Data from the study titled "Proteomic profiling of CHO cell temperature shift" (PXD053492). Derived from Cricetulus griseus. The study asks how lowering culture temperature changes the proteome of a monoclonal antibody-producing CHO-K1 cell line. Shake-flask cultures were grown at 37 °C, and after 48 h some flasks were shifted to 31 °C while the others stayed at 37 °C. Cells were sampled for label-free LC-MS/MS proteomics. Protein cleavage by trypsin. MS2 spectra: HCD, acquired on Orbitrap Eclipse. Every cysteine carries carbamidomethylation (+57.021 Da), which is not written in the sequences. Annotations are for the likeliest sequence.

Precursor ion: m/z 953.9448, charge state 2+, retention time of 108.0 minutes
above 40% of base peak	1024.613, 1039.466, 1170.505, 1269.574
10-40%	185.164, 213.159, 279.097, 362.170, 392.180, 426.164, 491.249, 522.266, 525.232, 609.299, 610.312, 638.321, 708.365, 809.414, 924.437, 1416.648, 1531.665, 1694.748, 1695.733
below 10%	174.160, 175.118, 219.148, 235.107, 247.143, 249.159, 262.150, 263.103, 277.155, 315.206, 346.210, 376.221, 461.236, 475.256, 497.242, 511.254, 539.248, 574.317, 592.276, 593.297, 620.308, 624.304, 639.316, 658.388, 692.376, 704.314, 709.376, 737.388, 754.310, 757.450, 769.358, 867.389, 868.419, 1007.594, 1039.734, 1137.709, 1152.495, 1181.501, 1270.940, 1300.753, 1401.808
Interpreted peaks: y1 = 175.12, a2 = 185.16, b2 = 213.16, int. FV-28 = 219.15, int. DF-28 = 235.11, int. FV = 247.14, int. LY-28 = 249.16, y2 = 262.15, int. DF = 263.10, int. LY = 277.16, int. YD = 279.10, int. DFV = 362.17, b3 = 376.22, int. LYD = 392.18, int. YDF = 426.16, b4 = 491.25, y4 = 522.27, int. YDFV = 525.23, int. LYDF = 539.25, y5-17 = 592.28, y5 = 609.30, b5-18 = 620.31, b5 = 638.32, y6 = 708.37, b6 = 737.39, y7 = 809.41, b7 = 868.42, y8 = 924.44, y9 = 1039.47, y10-18 = 1152.50, y10 = 1170.51, b10-18 = 1181.50, y11 = 1269.57, y12 = 1416.65, y13 = 1531.67, y14 = 1694.75
Suggested sequence: VLYDFVMDDTVSPYSR
Assignment confidence: very high
Close rivals: none
Calculated monoisotopic mass: 1905.8819 Da | Error: -3.6 ppm | Explained intensity: 75% | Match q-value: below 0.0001